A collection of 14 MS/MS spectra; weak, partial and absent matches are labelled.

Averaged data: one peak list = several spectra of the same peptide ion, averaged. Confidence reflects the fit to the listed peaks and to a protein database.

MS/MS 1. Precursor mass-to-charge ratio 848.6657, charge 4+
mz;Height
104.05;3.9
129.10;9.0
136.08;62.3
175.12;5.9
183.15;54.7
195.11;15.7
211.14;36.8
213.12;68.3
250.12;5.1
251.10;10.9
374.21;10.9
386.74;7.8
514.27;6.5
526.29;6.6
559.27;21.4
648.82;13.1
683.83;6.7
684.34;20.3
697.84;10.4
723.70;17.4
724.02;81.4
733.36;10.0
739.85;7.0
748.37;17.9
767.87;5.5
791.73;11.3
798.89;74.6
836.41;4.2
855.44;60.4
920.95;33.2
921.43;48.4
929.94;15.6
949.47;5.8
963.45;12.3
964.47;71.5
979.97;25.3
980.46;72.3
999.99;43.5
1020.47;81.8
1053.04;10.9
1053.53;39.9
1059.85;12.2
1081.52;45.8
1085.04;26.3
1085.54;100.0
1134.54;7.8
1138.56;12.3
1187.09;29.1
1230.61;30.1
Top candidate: SENAYRAEVPLYASMLTQAMDYDRILAGSR [90%]
Molecular formula: C146H231N41O48S2; Share of listed intensity explained: 51%
Peak assignments:
ion	m/z
immonium M	104.05
immonium Y	136.08
y1	175.12
int. PL-CO	183.15
int. PL	211.14
int. PLY	374.21
y7²⁺	386.74
b10²⁺	559.27
y11²⁺	648.82
y12²⁺	684.34
y13-NH3²⁺	739.85
y13²⁺	748.37
b14-NH3²⁺	767.87
y14²⁺	798.89
y15²⁺	855.44
y16²⁺	920.95
y17²⁺	964.47
y18²⁺	999.99
b9	1020.47
y19²⁺	1081.52
b11	1230.61

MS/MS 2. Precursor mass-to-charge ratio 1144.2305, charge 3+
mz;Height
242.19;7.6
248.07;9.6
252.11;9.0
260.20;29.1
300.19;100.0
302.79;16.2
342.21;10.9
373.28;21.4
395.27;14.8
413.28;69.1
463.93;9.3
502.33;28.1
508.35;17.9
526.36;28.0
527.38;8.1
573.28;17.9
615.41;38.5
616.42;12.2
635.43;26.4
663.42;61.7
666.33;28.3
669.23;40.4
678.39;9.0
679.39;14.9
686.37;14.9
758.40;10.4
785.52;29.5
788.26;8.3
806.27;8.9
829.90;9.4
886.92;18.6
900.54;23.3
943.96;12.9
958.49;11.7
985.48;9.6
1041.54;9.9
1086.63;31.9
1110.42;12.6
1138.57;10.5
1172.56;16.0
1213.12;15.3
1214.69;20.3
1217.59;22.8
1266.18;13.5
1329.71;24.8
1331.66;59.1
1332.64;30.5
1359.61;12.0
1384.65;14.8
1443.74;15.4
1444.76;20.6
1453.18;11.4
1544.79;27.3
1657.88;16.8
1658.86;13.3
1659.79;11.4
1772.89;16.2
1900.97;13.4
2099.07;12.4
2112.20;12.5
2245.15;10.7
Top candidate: SIVLLHPC(cam)C(cam)HNPTGADLTN(deam)DQWDAVIEILK [60%] or SIVLLHPC(cam)C(cam)HN(deam)PTGADLTNDQWDAVIEILK [35%]
Localization is not certain.
Species: Escherichia coli
Peak assignments for the first candidate:
ion	m/z
y2-H2O	242.19
int. HN	252.11
y2	260.20
b3	300.19
int. VIE	342.21
y3	373.28
b4-H2O	395.27
b4	413.28
y4	502.33
b5-H2O	508.35
b5	526.36
y5	615.41
y5 isotope	616.42
a6	635.43
b6	663.42
b11²⁺	666.33
int. PC(cam)C(cam)HN	669.23
y7	785.52
b16²⁺	886.92
y8	900.54
b18-NH3²⁺	985.48
y19-H2O²⁺	1041.54
y9	1086.63
precursor-NH3³⁺	1138.57
y10	1214.69
b10	1217.59
y11	1329.71
b11	1331.66
y24²⁺	1384.65
y12	1444.76
y25²⁺	1453.18
y14	1658.86

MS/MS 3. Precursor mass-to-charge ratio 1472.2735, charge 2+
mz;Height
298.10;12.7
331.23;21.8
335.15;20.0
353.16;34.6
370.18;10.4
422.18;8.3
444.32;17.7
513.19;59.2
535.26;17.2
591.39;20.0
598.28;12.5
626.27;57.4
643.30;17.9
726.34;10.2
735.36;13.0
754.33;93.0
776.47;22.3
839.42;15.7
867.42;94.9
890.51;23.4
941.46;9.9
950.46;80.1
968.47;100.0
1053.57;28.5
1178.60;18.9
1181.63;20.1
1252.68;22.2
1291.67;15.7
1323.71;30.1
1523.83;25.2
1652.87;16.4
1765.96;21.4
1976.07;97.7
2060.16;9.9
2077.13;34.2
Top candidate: SQHC(cam)LQLTPILESLAAQYNGQFILAK [99%]
Molecular formula: C132H211N35O39S; Share of listed intensity explained: 92%; Species: Escherichia coli
Peak assignments:
ion	m/z
int. HC(cam)	298.10
y3	331.23
b3-H2O	335.15
b3	353.16
y4	444.32
b4	513.19
y5	591.39
a5	598.28
b5	626.27
a6	726.34
b6	754.33
y7	776.47
a7	839.42
b7	867.42
y8	890.51
b8-H2O	950.46
b8	968.47
y9	1053.57
b10	1178.60
y10	1181.63
y11	1252.68
b11	1291.67
y12	1323.71
y14	1523.83
y15	1652.87
y16	1765.96
y18	1976.07
y19	2077.13

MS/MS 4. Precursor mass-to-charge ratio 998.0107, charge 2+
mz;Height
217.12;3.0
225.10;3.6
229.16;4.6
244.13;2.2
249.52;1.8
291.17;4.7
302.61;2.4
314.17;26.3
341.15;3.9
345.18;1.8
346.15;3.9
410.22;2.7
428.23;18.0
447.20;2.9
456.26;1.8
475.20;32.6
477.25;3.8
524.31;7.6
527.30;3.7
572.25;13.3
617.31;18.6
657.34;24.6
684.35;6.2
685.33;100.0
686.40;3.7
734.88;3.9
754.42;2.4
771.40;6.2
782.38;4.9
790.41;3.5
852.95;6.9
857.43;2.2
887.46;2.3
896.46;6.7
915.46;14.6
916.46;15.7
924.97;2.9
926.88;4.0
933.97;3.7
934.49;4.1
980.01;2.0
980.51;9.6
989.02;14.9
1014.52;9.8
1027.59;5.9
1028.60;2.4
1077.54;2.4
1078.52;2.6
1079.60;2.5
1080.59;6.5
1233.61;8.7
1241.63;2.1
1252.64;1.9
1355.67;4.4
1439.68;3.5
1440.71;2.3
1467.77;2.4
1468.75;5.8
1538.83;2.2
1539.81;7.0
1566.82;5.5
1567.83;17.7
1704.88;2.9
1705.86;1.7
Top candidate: RGIEGSSLDVPEN(deam)IVHSGK [99%]
Molecular formula: C84H139N25O31; Share of listed intensity explained: 30%; Species: Escherichia coli
Peak assignments:
ion	m/z
y3	291.17
int. GSSL	345.18
y4-H2O	410.22
y4	428.23
b4	456.26
y5	527.30
b14²⁺	734.88
b16²⁺	852.95
b17-H2O²⁺	887.46
b17²⁺	896.46
b9	915.46
b18-NH3²⁺	916.46
b18²⁺	924.97
precursor-H2O²⁺	989.02
b10	1014.52
y10	1080.59
b13	1355.67
b14	1468.75
y15	1539.81
b15	1567.83
b16	1704.88

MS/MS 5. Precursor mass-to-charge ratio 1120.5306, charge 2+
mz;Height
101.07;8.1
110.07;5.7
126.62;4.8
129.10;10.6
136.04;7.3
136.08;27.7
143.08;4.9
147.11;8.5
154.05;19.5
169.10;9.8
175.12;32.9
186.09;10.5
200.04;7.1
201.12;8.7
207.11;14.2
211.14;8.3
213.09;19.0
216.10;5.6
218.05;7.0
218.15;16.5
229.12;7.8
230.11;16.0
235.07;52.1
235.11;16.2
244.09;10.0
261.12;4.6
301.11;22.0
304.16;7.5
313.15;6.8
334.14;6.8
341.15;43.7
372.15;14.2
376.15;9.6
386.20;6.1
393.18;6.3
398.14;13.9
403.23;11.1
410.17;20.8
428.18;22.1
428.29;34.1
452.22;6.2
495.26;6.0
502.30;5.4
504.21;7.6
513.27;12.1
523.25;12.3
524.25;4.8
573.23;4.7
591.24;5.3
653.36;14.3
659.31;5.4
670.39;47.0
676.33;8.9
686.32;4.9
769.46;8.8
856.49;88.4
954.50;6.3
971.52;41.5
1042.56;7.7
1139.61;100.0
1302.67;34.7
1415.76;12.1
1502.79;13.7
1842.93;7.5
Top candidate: SM(ox)YPDQSLYPAN(deam)SVPAVVER [99%]
Molecular formula: C98H150N24O34S; Share of listed intensity explained: 68%; Species: Escherichia coli
Peak assignments:
ion	m/z
immonium Q	101.07
immonium Y	136.08
int. PA	169.10
y1	175.12
int. SL	201.12
int. PD	213.09
int. QS	216.10
int. VE	229.12
b2	235.07
int. DQ	244.09
int. YP	261.12
y2	304.16
b3-CH4SO	334.14
int. PDQ	341.15
int. YPD	376.15
y3-NH3	386.20
b3	398.14
y3	403.23
int. PDQS	428.18
y4	502.30
int. YPDQ	504.21
y10-NH3²⁺	513.27
y6-NH3	653.36
y6	670.39
y7	769.46
y8	856.49
y9	971.52
y10	1042.56
y11	1139.61
y12	1302.67
y13	1415.76
y14	1502.79
y17	1842.93

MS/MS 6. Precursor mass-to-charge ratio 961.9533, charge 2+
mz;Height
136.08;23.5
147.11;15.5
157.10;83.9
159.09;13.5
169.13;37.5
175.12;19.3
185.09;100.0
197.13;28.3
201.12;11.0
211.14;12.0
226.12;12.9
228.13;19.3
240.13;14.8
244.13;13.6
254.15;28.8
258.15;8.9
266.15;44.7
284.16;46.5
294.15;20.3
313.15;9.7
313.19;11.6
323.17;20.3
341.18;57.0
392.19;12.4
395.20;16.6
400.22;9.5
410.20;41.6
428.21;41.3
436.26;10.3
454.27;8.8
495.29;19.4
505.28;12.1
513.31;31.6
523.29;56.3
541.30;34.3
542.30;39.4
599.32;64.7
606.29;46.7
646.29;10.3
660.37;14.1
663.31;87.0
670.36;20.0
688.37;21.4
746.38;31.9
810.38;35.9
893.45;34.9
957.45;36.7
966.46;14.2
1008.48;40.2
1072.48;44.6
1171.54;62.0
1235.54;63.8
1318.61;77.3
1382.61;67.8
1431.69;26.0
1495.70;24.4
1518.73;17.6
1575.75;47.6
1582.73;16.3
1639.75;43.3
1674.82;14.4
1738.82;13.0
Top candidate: SPVGSLFYDFFGPNTM(ox)K [99%]
Molecular formula: C90H127N19O26S; Share of listed intensity explained: 94%; Species: Escherichia coli
Peak assignments:
ion	m/z
immonium Y	136.08
y1	147.11
a2	157.10
int. PV-CO	169.13
b2	185.09
int. PV	197.13
int. SL	201.12
int. VGS-H2O	226.12
int. GSL-H2O	240.13
int. VGS	244.13
int. PVG	254.15
int. GSL	258.15
b3-H2O	266.15
b3	284.16
y2	294.15
int. PNT	313.15
a4	313.19
b4-H2O	323.17
b4	341.18
y3	395.20
a5	400.22
b5-H2O	410.20
b5	428.21
int. PVGSL	454.27
a6	513.31
b6-H2O	523.29
b6	541.30
y5-CH4SO	542.30
y6-CH4SO	599.32
y5	606.29
y6-NH3	646.29
a7	660.37
y6	663.31
b7-H2O	670.36
b7	688.37
y7-CH4SO	746.38
y7	810.38
y8-CH4SO	893.45
y8	957.45
b9	966.46
y9-CH4SO	1008.48
y9	1072.48
y10-CH4SO	1171.54
y10	1235.54
y11-CH4SO	1318.61
y11	1382.61
y12-CH4SO	1431.69
y12	1495.70
y13-CH4SO	1518.73
y14-CH4SO	1575.75
y13	1582.73
y14	1639.75
y15-CH4SO	1674.82
y15	1738.82

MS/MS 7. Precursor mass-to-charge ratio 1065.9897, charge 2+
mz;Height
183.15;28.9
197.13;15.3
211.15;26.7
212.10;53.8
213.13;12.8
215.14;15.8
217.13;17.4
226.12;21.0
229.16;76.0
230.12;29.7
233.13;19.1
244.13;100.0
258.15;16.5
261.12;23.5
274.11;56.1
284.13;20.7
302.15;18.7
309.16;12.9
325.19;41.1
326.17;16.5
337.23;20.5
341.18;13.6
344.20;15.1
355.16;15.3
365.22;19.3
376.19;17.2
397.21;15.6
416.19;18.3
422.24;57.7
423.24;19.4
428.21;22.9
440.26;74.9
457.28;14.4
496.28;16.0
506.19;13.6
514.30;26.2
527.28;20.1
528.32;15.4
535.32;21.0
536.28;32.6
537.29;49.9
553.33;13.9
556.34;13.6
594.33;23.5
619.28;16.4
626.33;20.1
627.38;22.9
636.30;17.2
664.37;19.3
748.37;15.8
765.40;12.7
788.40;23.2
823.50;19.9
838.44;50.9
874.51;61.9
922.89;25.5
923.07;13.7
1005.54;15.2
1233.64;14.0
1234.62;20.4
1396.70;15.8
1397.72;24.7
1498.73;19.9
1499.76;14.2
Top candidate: SGEIDMTYNN(deam)MPIELFQK [55%] or SGEIDMTYN(deam)NMPIELFQK [40%]
Localization is not certain.
Peak assignments for the first candidate:
ion	m/z
y2-NH3	258.15
b3	274.11
y3	422.24
y3 isotope	423.24
y4	535.32
y5	664.37
y7	874.51
y8	1005.54
y10	1234.62
y12	1498.73

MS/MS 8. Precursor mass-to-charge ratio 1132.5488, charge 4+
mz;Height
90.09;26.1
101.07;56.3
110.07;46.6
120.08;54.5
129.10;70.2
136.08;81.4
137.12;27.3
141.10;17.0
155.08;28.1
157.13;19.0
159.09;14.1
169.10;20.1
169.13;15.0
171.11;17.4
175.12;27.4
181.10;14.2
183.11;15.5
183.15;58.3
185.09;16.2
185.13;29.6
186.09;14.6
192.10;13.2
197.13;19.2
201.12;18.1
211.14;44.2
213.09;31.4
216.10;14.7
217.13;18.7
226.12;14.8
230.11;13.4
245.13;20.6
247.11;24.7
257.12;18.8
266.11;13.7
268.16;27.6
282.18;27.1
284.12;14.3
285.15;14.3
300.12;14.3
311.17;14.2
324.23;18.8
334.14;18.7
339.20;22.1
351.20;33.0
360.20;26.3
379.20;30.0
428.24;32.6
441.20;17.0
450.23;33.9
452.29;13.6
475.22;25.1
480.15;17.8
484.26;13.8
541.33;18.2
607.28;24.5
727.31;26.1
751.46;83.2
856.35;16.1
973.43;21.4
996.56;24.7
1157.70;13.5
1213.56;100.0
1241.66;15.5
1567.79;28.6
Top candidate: SKGESSLFSRDQVDYMDVSTQQVVSVGASLIPFLEHDDANR [60%] or anything else [40%]
Peak assignments:
ion	m/z
immonium Q	101.07
immonium H	110.07
immonium F	120.08
immonium Y	136.08
y1	175.12
int. GAS	216.10
int. LIP	324.23
y3	360.20
y4	475.22
y10²⁺	607.28
y6	727.31
y7	856.35
b17²⁺	973.43
y10	1213.56

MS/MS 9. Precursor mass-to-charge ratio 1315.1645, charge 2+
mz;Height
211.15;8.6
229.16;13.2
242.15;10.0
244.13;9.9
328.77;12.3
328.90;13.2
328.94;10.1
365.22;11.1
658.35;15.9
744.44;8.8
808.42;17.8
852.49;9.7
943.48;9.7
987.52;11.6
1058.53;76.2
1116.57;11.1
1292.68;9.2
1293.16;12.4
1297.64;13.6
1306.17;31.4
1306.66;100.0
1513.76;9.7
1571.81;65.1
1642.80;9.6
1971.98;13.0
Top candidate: RLASTEWVDIVNEENEVIAQASR [90%]
Molecular formula: C112H181N33O40; Share of listed intensity explained: 69%; Species: Escherichia coli
Peak assignments:
ion	m/z
b6	658.35
y7	744.44
y9	987.52
b9	1058.53
y10	1116.57
precursor-H2O²⁺	1306.17
precursor-NH3²⁺	1306.66
b13	1513.76
y14	1571.81
b14	1642.80
y17	1971.98

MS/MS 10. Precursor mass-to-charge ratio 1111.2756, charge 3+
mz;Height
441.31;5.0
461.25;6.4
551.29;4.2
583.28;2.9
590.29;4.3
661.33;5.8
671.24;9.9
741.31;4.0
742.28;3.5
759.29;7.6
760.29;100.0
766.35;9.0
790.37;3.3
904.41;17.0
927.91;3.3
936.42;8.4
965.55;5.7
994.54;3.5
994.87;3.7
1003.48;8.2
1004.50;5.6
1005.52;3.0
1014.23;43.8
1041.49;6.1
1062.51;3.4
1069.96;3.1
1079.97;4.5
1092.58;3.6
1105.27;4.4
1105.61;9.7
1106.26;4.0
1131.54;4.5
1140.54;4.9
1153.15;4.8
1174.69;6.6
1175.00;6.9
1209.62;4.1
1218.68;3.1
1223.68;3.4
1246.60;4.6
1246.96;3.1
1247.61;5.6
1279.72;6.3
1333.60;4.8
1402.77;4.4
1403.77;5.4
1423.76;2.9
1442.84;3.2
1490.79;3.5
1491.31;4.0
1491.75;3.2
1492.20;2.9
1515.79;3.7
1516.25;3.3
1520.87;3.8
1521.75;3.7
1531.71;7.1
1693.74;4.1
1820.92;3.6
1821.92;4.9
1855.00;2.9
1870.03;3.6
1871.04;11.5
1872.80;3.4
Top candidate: RVPHIGDVVLAIGN(deam)PYNLGQTITQGIISATGR [45%] or RVPHIGDVVLAIGNPYN(deam)LGQTITQGIISATGR [10%] or anything else [45%]
Localization is not certain.
Peak assignments for the first candidate:
ion	m/z
b18²⁺	965.55
y19-NH3²⁺	994.54
precursor-H2O³⁺	1105.27
precursor-NH3³⁺	1105.61
b24²⁺	1279.72
y14	1402.77
y14 isotope	1403.77
b14	1442.84
b29-H2O²⁺	1491.31
b29-NH3²⁺	1491.75

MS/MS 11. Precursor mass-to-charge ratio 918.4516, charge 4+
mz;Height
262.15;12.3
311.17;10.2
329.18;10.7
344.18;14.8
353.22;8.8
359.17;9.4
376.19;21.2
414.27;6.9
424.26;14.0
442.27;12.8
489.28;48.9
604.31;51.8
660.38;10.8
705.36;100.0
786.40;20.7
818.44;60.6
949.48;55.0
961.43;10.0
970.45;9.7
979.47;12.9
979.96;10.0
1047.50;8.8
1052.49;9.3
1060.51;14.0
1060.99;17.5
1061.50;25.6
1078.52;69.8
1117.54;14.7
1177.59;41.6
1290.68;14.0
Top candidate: SLIGAFAGSNPAAFHAEDGSGYLFLVEMLTDLNSR [90%]
Molecular formula: C164H248N42O52S; Share of listed intensity explained: 85%; Species: Escherichia coli
Peak assignments:
ion	m/z
y2	262.15
b4-H2O	353.22
y3-NH3	359.17
y3	376.19
a5	414.27
b5-H2O	424.26
b5	442.27
y4	489.28
y5	604.31
b7	660.38
y6	705.36
y7	818.44
y8	949.48
b21-H2O²⁺	970.45
y9-H2O	1060.51
b22²⁺	1060.99
y9-NH3	1061.50
y9	1078.52
b23²⁺	1117.54
y10	1177.59
y11	1290.68

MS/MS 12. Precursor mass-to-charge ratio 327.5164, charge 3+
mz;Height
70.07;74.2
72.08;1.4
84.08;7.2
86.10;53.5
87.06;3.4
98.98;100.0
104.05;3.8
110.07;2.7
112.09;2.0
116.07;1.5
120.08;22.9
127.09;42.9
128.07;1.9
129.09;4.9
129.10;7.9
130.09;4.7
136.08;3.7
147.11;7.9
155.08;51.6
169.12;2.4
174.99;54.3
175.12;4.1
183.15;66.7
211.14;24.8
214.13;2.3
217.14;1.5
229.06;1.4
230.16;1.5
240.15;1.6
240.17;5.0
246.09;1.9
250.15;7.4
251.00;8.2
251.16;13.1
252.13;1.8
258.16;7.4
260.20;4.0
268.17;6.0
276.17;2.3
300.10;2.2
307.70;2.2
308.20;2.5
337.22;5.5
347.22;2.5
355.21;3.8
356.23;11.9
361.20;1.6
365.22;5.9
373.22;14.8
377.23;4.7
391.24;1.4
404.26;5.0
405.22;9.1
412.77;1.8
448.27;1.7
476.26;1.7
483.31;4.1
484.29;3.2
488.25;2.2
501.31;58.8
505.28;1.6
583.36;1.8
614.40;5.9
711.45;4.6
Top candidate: RTFANMLK [99%]
Molecular formula: C43H73N13O11S; Share of listed intensity explained: 19%; Species: Escherichia coli
Peak assignments:
ion	m/z
immonium K-NH3	84.08
immonium L/I	86.10
immonium N	87.06
immonium M	104.05
immonium R-NH3	112.09
immonium F	120.08
y1-H2O	129.10
y1-NH3	130.09
y1	147.11
a2	230.16
b2-H2O	240.15
b2	258.16
y2	260.20
a3	377.23
y3	391.24
b3	405.22
a4	448.27
b4	476.26
y4-NH3	488.25
y4	505.28

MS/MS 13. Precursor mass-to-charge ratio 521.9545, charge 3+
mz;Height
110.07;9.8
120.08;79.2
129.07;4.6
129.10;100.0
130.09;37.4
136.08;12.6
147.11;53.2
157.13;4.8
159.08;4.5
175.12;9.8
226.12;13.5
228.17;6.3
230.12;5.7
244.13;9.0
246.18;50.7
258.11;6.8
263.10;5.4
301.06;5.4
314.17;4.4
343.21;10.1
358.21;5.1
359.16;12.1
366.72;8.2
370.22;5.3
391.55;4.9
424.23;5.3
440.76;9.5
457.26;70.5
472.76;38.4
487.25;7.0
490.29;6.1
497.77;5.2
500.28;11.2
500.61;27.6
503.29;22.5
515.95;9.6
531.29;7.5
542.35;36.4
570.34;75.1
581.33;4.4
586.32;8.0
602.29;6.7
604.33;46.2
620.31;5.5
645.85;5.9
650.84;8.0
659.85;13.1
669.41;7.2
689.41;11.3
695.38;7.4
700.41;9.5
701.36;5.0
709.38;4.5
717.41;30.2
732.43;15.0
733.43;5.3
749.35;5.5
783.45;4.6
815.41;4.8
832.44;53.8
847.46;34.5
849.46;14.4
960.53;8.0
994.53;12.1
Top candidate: RSVNIFDKTGAEVK [99%]
Molecular formula: C68H114N20O22; Share of listed intensity explained: 79%; Species: Escherichia coli
Peak assignments:
ion	m/z
immonium F	120.08
int. GA	129.07
y1-H2O	129.10
y1-NH3	130.09
y1	147.11
int. TG	159.08
y2-H2O	228.17
int. TGA	230.12
int. DK	244.13
y2	246.18
int. GAE	258.11
int. FD	263.10
b3	343.21
int. KTGA	358.21
int. TGAE	359.16
y7²⁺	366.72
y8²⁺	424.23
b4	457.26
y9²⁺	497.77
y5	503.29
precursor-H2O³⁺	515.95
b9²⁺	531.29
a5	542.35
b5	570.34
y6-H2O	586.32
y6	604.33
b12-H2O²⁺	650.84
b12²⁺	659.85
a6	689.41
y13-H2O²⁺	695.38
b13²⁺	709.38
b6	717.41
y7	732.43
y7 isotope	733.43
b7-NH3	815.41
b7	832.44
y8	847.46
b8	960.53
y9	994.53

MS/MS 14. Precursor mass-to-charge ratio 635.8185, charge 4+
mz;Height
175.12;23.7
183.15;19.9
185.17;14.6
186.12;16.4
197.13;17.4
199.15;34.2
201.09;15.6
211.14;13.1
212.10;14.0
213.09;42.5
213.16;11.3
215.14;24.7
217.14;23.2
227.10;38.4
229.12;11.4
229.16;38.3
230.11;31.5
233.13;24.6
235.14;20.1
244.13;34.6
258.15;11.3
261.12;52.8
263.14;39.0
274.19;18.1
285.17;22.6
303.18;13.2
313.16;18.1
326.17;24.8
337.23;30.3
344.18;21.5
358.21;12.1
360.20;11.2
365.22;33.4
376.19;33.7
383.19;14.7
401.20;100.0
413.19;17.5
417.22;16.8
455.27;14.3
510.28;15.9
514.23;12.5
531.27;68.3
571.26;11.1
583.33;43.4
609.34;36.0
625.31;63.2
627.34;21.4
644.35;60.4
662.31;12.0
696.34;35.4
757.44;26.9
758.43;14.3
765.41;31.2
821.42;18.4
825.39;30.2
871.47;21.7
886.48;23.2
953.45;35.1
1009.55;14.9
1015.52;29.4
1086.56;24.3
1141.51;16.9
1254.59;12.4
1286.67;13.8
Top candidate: RGAPQDAEQMGISLAEELLNNGAR [99%]
Molecular formula: C104H174N34O38S; Share of listed intensity explained: 43%; Species: Escherichia coli
Peak assignments:
ion	m/z
y1	175.12
int. GIS	258.15
b3	285.17
y3	303.18
b6²⁺	313.16
int. SLAE	401.20
b8²⁺	413.19
y4	417.22
b5	510.28
y5-NH3	514.23
y5	531.27
b11²⁺	571.26
b6	625.31
y6	644.35
b13-H2O²⁺	662.31
b7	696.34
y7	757.44
b8	825.39
y8	886.48
b9	953.45
y9	1015.52
y10	1086.56
b11	1141.51
b12	1254.59
y12	1286.67

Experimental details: Sample: Escherichia coli. The spectra were recorded with HCD fragmentation.